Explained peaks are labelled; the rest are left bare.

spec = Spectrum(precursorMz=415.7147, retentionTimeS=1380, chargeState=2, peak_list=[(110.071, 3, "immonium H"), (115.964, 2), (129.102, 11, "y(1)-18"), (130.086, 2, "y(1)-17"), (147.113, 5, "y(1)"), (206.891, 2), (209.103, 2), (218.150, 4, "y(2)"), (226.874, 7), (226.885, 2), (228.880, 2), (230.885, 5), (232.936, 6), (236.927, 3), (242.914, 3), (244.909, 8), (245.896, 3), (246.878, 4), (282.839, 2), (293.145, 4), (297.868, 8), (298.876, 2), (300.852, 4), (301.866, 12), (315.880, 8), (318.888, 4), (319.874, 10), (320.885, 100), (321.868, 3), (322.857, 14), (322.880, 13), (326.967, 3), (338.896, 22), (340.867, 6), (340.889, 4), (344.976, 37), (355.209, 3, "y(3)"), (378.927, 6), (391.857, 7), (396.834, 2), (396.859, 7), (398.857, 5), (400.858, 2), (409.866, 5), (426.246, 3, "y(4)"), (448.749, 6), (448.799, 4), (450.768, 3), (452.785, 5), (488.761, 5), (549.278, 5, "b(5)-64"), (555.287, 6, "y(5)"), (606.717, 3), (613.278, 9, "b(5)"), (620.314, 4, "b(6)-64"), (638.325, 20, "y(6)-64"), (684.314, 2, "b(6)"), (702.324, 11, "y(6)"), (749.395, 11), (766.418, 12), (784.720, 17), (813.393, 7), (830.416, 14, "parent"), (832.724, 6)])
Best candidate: KM(+15.99)EAHAK (prob. 0.90)
Mods: oxidation on M2
Molecular formula: C34H59N11O11S
Theoretical neutral mass: 829.4116 Da
Precursor error: +3.9 ppm
Bonds covered: 6 of 6
Precursor neutral mass: 829.415 Da

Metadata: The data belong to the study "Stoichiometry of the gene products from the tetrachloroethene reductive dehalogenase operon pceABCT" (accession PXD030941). The protease here was trypsin. MS/MS acquired on Orbitrap Exploris 480.